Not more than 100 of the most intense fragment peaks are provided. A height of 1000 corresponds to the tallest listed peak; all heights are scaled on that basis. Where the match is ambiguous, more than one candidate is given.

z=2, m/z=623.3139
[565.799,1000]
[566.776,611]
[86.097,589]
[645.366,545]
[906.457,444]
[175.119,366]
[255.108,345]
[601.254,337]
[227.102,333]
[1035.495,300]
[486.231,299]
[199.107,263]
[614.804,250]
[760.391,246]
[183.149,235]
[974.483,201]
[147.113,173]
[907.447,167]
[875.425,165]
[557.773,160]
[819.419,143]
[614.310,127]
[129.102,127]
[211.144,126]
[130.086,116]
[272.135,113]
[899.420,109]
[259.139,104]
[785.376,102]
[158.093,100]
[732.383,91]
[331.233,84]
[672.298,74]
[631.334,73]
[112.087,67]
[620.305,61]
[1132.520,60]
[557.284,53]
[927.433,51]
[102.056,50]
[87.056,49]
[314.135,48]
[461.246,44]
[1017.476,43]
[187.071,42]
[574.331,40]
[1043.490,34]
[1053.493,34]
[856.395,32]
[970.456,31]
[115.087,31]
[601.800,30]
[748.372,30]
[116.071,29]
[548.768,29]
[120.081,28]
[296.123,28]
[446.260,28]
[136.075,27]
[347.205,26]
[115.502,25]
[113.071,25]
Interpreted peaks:
175.119: y1 +R
347.205: y3 +AT
461.246: y4 +N
574.331: y5 +L
645.366: y6 +A
760.391: y7 +D
875.425: y8 +D
974.483: y9 +V
565.799: y10^2 +R
272.135: b2 +DR
486.231: b4 +VD
601.254: b5 +D
672.298: b6 +A
785.376: b7 +L
899.420: b8 +N
970.456: b9 +A
158.093: y1-NH3
259.139: y2-NH3
557.284: y10-NH3^2
255.108: b2-NH3
1053.493: b10-H2O
614.310: precursor-H2O^2
614.804: precursor-NH3^2
187.071: int(DA)
86.097: L/I immonium
87.056: N immonium
112.087: R-NH3 immonium
Match: DRVDDALNATR
Chance of being right: 99%
Mods: none; Molecular formula: C49H84N18O20; Calculated mass: 1244.6109 Da; Backbone bonds with an ion: 10 of 10; Protein's organism: Caulobacter vibrioides; Observed mass: 1244.613 Da

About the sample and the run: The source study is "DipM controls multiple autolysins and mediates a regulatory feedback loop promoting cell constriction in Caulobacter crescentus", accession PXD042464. Species: Caulobacter vibrioides. Experimental condition: strain: NA1000 derivative; material: cells; extract: anti-FLAG co-immunoprecipitation after formaldehyde crosslinking. Protease: trypsin. Fragment spectra were generated by HCD and measured on Q Exactive Plus.